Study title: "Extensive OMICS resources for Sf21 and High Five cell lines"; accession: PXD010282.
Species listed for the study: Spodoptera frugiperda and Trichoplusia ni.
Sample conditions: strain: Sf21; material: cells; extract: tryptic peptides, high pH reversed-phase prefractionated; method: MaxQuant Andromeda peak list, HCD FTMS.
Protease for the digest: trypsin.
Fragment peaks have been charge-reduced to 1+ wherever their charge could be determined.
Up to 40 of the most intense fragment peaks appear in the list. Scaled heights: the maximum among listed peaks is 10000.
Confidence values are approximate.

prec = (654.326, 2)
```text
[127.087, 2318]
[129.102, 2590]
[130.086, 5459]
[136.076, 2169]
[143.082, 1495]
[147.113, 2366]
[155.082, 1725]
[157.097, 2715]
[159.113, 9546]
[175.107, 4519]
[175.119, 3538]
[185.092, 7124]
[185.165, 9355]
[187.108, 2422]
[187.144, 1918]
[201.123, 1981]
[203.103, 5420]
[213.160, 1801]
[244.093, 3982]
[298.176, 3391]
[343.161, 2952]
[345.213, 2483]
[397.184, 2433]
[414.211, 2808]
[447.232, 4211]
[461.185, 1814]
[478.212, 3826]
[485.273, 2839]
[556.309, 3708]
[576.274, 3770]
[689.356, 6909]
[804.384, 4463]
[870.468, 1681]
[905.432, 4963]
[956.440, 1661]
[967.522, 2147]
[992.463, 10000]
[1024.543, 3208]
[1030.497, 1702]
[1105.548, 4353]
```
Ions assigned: y1 +R at 175.119 | y4 +SNA at 447.232 | y5 +E at 576.274 | y6 +L at 689.356 | y7 +D at 804.384 | y8 +T at 905.432 | y9 +S at 992.463 | y10 +L at 1105.548 | b2 +TT at 203.103 | b2-H2O at 185.092 | b3-H2O at 298.176 | a2 at 175.107 | int. LS at 201.123
Potential peptides:
1. TTLSTDLESNAR (99%)
Modifications: none
Chemical formula: C52H90N16O23
Calculated mass: 1306.6365 Da
Matched intensity: 44%
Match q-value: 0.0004
Neutral mass: 1306.637 Da